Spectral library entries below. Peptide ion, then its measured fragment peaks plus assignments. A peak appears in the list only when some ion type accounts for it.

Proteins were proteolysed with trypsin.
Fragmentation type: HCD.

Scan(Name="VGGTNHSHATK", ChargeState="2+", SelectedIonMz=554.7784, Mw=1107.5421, peak_list={110.072: (24, "imm(H)"), 129.103: (96, "a2"), 130.087: (41, "y1-NH3"), 147.113: (74, "y1"), 157.098: (30, "b2"), 209.104: (9, "internal HA"), 214.119: (19, "b3"), 216.099: (8, "internal TN"), 225.100: (10, "internal HS"), 230.151: (17, "y2-H2O"), 248.161: (70, "y2"), 296.136: (11, "internal SHA"), 319.198: (42, "y3"), 395.685: (21, "b8++"), 431.203: (20, "b9++"), 433.192: (7, "internal HSHA"), 448.223: (10, "y8++"), 456.257: (22, "y4"), 467.730: (13, "y9-H2O++"), 476.734: (25, "y9++"), 496.239: (32, "y10-H2O++"), 496.738: (33, "y10-H2O++ M+1"), 505.245: (100, "y10++"), 525.278: (7, "y5-H2O"), 538.278: (14, "a6"), 543.291: (43, "y5"), 545.776: (15, "parent-H2O++"), 546.269: (23, "parent-NH3++"), 566.269: (13, "b6"), 635.294: (8, "b7-H2O"), 680.348: (29, "y6"), 772.355: (11, "b8-H2O"), 790.360: (17, "b8"), 794.392: (22, "y7"), 833.405: (8, "a9"), 861.397: (23, "b9"), 952.464: (12, "y9"), 991.475: (9, "y10-H2O"), 992.477: (11, "y10-H2O M+1"), 1009.484: (37, "y10")})
Assignment confidence: high

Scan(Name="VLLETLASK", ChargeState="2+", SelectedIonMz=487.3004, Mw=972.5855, peak_list={129.103: (92, "y1-H2O"), 130.087: (41, "y1-NH3"), 147.113: (80, "y1"), 185.166: (100, "a2"), 201.125: (29, "y4-NH3++"), 213.161: (39, "b2"), 305.184: (17, "y3"), 519.315: (19, "y5"), 648.360: (28, "y6"), 761.446: (73, "y7")})
Assignment confidence: high

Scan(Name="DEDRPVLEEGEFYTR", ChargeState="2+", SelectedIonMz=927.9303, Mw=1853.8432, peak_list={112.087: (14, "imm(R-NH3)"), 120.081: (54, "imm(F)"), 136.076: (72, "imm(Y)"), 158.093: (17, "y1-NH3"), 175.120: (100, "y1"), 516.206: (20, "b4"), 586.296: (14, "y4"), 748.382: (38, "y12++"), 772.366: (18, "y6"), 805.893: (29, "y13++"), 806.400: (36, "y13++ M+1"), 870.420: (43, "y14++"), 901.412: (21, "y7"), 918.926: (21, "parent-H2O++"), 919.424: (34, "parent-NH3++"), 954.440: (13, "b8"), 1083.506: (18, "b9"), 1143.527: (14, "y9"), 1269.566: (18, "b11"), 1339.661: (45, "y11")})
Assignment confidence: high

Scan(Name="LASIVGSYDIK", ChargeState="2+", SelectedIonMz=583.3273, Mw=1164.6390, peak_list={129.103: (45, "y1-H2O"), 130.087: (25, "y1-NH3"), 136.076: (77, "imm(Y)"), 147.113: (44, "y1"), 157.134: (87, "a2"), 185.129: (72, "b2"), 254.151: (63, "b3-H2O"), 260.198: (40, "y2"), 272.161: (47, "b3"), 385.247: (19, "b4"), 682.341: (89, "y6"), 781.411: (100, "y7"), 981.524: (57, "y9")})
Assignment confidence: high

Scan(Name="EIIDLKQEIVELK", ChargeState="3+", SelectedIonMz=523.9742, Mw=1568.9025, peak_list={129.103: (100, "y1-H2O"), 130.087: (25, "y1-NH3"), 147.114: (51, "y1"), 215.140: (67, "a2"), 225.125: (7, "b2-H2O"), 242.187: (10, "y2-H2O"), 243.136: (13, "b2"), 260.198: (28, "y2"), 342.204: (11, "internal IID"), 371.236: (11, "y3-H2O"), 389.240: (8, "y3"), 453.237: (10, "b4-H2O"), 485.278: (9, "internal DLKQ"), 488.309: (20, "y4"), 493.801: (12, "y8++"), 550.343: (12, "y9++"), 601.399: (11, "y5"), 607.855: (15, "y10++"), 664.397: (8, "y11++"), 730.441: (12, "y6"), 840.486: (11, "b7"), 841.474: (14, "y7-NH3"), 858.498: (19, "y7"), 986.593: (9, "y8")})
Assignment confidence: high